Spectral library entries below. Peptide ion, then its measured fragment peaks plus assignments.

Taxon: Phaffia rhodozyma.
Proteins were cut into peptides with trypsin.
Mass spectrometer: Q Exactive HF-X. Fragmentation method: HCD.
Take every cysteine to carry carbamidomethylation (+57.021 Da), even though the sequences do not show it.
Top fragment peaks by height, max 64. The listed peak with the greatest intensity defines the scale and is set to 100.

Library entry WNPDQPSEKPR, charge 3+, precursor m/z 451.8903
110.071 44
120.081 31
129.066 6
129.102 36
130.065 19
130.086 27
132.081 9
136.076 10
143.118 13
147.113 39
159.092 49 imm(W)
159.113 10
169.061 7
170.060 27
175.119 25 y(1)
185.092 6
185.165 13
186.087 17
187.087 8
213.087 17
214.097 30
215.139 9
230.113 6
253.093 9
272.172 19 y(2)
284.103 38 b(2)-NH3
285.134 11
287.007 8
288.202 11
294.180 15
301.130 9 b(2)
322.916 6
338.182 15
341.146 26 int. PDQ
345.224 9
356.070 11
357.067 100
357.200 11 y(6) 2+
368.119 7
372.703 7
373.205 31
375.078 8
377.718 17
395.719 6
400.266 9 y(3)
412.224 22 y(7)-H2O 2+
412.716 24 y(7)-NH3 2+
430.198 8
474.267 12
496.179 23 b(4)-NH3
527.269 38 y(9) 2+
544.283 7
581.267 7 b(10)-H2O 2+
604.303 13
609.262 24
616.342 9 y(5)
690.357 12
713.394 65 y(6)
717.385 19
745.401 6
765.377 14
803.330 11
824.431 6 y(7)-NH3
956.475 7 y(8)
Conf.: 99%

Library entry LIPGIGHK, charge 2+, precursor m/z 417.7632
110.071 10 imm(H)
120.081 12
129.066 8
129.102 15 y(1)-H2O
130.087 5 y(1)-NH3
136.076 10
147.113 12 y(1)
155.081 9 int. PG
172.072 5
173.129 8
175.119 18
187.144 5
195.088 6 int. GH
199.180 92 a(2)
227.175 18 b(2)
244.166 6
247.110 6
284.171 9 y(2)
285.135 4
295.674 29
304.679 74 y(6) 2+
341.194 9 y(3)
341.219 7
346.974 12
383.101 9
406.738 15
406.989 15
409.237 7
413.233 8
413.485 8
427.585 5
427.919 6
434.251 8
441.590 21
441.925 14
454.276 6 y(4)
462.247 18 int. PGIGH
464.595 5
470.269 7
470.606 5
478.602 9
478.935 12
480.256 19
484.278 13
484.611 11
484.946 6
493.290 6
507.956 10
508.290 7
511.298 18 y(5)
526.963 11
527.298 7
535.624 8
535.958 6
541.298 18
541.633 16
541.967 7
543.290 6
544.291 6
545.291 8
549.316 5
590.340 15
608.351 100 y(6)
639.356 5
Conf.: 99%

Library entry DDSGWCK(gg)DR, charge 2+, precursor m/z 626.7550
129.102 18
147.113 8
155.081 7
159.092 33 imm(W)
167.055 10
171.076 12
175.119 34 y(1)
185.056 15
189.087 7
200.090 7
203.066 12 a(2)
215.139 9
216.732 15
225.043 12
225.877 7
231.061 36 b(2)
239.094 24
241.092 10
268.129 9
271.140 9
286.139 51
290.145 15 y(2)
294.808 7
299.061 10
300.082 9 b(3)-H2O
318.093 8 b(3)
355.070 8
357.103 10 b(4)-H2O
371.189 7
401.648 7
411.189 7
414.209 100
439.700 11 y(5) 2+
454.706 8
456.207 50
477.419 7
478.426 7
511.726 10 y(7) 2+
532.283 26 y(3)
555.279 10
562.264 8
566.255 9
568.775 7
569.732 14
577.595 7
608.303 10
612.317 14
615.548 9
692.313 77 y(4)
713.247 7
714.050 7
714.563 7
740.367 9
878.392 28 y(5)
880.446 7
902.545 7
904.106 9
904.417 7
935.412 24 y(6)
1011.505 7
1022.445 14 y(7)
1178.106 7
1180.901 7
1181.516 7
Conf.: 99%

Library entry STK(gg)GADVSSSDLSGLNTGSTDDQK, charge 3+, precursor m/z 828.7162
129.102 10 y(1)-H2O
130.086 8 y(1)-NH3
143.118 10 int. GL-CO
147.113 13 y(1)
161.092 7 a(2)
171.112 9 int. GL
175.071 12 int. SS
187.107 12 int. VS
188.103 10 int. NT-CO
189.087 13 b(2)
201.123 16 int. LS
216.097 21 int. NT
228.134 7 int. LN
240.134 9
244.092 19 int. DQ
257.161 16 y(2)-H2O
258.145 42 y(2)-NH3
272.087 10 int. SSD-H2O
275.171 37 y(2)
290.098 15 int. SSD
315.166 8
316.150 8 int. SDL
359.119 16 int. DDQ
371.203 12 int. K(gg)GA
377.129 20 int. SSSD
390.198 22 y(3)
403.182 10 int. SSDL
413.213 19 b(3)-H2O
431.225 37 b(3)
474.207 15 y(9)-H2O 2+
486.229 8 int. K(gg)GAD
488.246 8 b(4)
490.212 11
505.225 19 y(4)
559.286 20 b(5)
559.755 9 y(11)-NH3 2+
566.248 8 b(11)-H2O 2+
575.253 10 b(11) 2+
585.299 18
606.271 22 y(5)
609.286 9
674.308 15 b(6)
693.304 32 y(6)
703.822 8 b(14) 2+
750.326 100 y(7)
755.365 11 b(7)-H2O
773.380 38 b(7)
833.361 10 y(8)-H2O
842.399 9 b(8)-H2O
851.373 72 y(8)
860.411 19 b(8)
947.405 19 y(9)-H2O
948.390 45 y(9)-NH3
965.417 99 y(9)
1078.502 20 y(10)
1118.496 13 y(11)-NH3
1135.521 52 y(11)
1149.502 39 b(11)
1204.539 7 y(12)-H2O
1205.536 18 y(12)-NH3
1206.518 7
1222.556 45 y(12)
1262.586 7 b(12)
1406.636 13 b(14)
Conf.: 99%